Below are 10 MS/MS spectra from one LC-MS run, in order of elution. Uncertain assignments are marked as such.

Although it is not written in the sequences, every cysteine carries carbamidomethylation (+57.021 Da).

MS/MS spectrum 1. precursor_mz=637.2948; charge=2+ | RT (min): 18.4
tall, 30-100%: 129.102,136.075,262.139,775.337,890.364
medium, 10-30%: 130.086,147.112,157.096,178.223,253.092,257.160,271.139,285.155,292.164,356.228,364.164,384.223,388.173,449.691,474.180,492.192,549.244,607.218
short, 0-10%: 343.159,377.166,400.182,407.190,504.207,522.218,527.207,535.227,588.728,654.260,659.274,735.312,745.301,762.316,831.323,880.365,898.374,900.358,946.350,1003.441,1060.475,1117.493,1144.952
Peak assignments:
147.112	y1
364.164	y3
549.244	y5
775.337	y7
388.173	y7++
890.364	y8
1003.441	y9
1060.475	y10
1117.493	y11
157.096	b2
271.139	b4
384.223	b5
130.086	y1-NH3
129.102	a2
356.228	a5
285.155	internal-GGGI
343.159	internal-GGID
Top candidate: VGGGIDPENACGK
Certainty: very high, 99%
Mods: only the fixed ones

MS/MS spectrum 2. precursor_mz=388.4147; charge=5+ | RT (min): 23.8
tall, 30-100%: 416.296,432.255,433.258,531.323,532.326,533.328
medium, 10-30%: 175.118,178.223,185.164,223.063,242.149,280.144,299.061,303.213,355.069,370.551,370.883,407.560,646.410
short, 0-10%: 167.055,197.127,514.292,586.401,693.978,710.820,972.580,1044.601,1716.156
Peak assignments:
175.118	y1
303.213	y2
416.296	y3
586.401	y5
972.580	y9
370.551	y10+++
370.883	y10+++ M+1
Top candidate: SDREVLEHGVETGIIKR
Certainty: high, 90%
Mods: none

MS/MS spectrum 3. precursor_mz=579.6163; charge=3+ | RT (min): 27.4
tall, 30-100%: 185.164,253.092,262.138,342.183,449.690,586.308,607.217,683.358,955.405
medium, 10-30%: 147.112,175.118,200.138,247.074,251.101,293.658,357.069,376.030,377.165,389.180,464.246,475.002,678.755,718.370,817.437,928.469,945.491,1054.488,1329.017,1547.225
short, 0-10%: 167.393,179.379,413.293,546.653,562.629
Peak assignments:
175.118	y1
586.308	y4
293.658	y4++
683.358	y5
342.183	y5++
955.405	b10
1054.488	b11
Top candidate: ATGHITDSGDVPPWQR
Certainty: high, 90%
Mods: none

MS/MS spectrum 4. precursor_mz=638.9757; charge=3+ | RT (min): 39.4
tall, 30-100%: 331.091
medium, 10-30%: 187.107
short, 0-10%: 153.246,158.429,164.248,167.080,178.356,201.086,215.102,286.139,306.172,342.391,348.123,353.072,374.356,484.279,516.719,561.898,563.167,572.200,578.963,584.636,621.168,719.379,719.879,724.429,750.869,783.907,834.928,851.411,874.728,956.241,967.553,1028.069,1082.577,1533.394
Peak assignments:
724.429	y6
967.553	y9
484.279	y9++
1082.577	y10
750.869	y14++
215.102	b2
286.139	b3
187.107	a2
Top candidate: DVAEAM[+15.9949]EADSGVHLDVLK
Certainty: high, 90%
Mods: oxidation on M6

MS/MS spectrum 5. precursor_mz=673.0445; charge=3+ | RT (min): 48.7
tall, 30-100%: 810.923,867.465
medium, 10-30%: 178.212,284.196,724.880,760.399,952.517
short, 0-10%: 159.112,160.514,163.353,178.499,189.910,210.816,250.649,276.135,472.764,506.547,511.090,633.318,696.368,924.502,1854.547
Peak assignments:
696.368	y12++
724.880	y13++
760.399	y14++
810.923	y15++
867.465	y16++
952.517	y18++
284.196	b3
Top candidate: LGIITAGTGFRDTVQALQR
Certainty: high, 90%
Mods: none

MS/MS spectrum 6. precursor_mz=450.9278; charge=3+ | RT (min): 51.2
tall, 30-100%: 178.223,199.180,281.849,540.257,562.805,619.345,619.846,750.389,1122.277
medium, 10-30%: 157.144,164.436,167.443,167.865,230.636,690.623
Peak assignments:
540.257	y4
750.389	y6
562.805	y9++
619.345	y10++
199.180	a2
619.846	y10++ M+1
Top candidate: LLFRAPISMFR
Certainty: high, 90%
Mods: none

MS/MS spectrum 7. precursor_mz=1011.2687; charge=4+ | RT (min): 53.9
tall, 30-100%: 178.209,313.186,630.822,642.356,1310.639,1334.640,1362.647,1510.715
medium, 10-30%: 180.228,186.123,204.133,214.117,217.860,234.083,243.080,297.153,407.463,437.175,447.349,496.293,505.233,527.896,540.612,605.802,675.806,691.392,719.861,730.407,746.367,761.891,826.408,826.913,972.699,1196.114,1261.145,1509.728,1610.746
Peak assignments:
1334.640	y13
1196.114	y23++
214.117	b2
691.392	b6
630.822	b11++
761.891	b13++
826.408	b14++
186.123	a2
297.153	internal-APQ
826.913	b14++ M+1
Top candidate: NVHLRAPQQTDYVEPGTTVELLFVAANDSTEGSNKLK
Certainty: low, 60%

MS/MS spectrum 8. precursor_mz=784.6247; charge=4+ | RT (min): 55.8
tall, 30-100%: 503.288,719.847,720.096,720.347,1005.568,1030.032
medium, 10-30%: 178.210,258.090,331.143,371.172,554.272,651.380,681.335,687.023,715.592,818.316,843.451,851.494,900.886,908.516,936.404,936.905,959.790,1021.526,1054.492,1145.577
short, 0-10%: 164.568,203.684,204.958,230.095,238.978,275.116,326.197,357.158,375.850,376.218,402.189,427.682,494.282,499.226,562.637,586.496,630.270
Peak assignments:
376.218	y3
651.380	y5
326.197	y5++
851.494	y7
908.516	y8
1005.568	y9
503.288	y9++
843.451	y15++
562.637	y15+++
1030.032	y18++
687.023	y18+++
719.847	y25++++
357.158	b4
630.270	b6
494.282	y9-H2O++
1021.526	y18-NH3++
331.143	internal-CLG
371.172	internal-PCL
681.335	internal-PHFDLA
720.096	y25++++ M+1
720.347	y25++++ M+2
Top candidate: AGMPCLGCTEPEFPHFDLAPGTVFKTQK
Certainty: high, 90%
Mods: only the fixed ones

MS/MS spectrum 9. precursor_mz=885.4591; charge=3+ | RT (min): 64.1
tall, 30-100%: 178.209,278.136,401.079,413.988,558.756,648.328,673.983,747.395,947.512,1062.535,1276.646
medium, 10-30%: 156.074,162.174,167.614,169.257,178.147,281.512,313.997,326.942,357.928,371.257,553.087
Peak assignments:
648.328	y6
747.395	y7
947.512	y9
1062.535	y10
Top candidate: LQGAERLPDLDAVDVDSIVSEAVSR
Certainty: low, 60%

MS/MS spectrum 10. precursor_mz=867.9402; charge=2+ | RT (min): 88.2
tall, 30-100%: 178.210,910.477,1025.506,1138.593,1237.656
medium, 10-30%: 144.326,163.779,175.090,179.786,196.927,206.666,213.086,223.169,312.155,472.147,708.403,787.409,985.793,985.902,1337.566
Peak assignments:
708.403	y6
910.477	y8
1025.506	y9
1138.593	y10
1237.656	y11
312.155	internal-PDV
Top candidate: DAPDVVLDAMTTFLAR
Certainty: high, 90%
Mods: none

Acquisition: Sample species: Mycolicibacterium smegmatis. Sample details: material: cells; genotype: wild type (untagged); time: stationary phase (24 h); medium: Middlebrook 7H9 with 0.2% glycerol and 0.05% Tween 80; extract: anti-FLAG immunoprecipitation eluate. Peptides were generated by digestion with trypsin. Mass spectrometer Orbitrap Fusion Lumos, fragmentation HCD.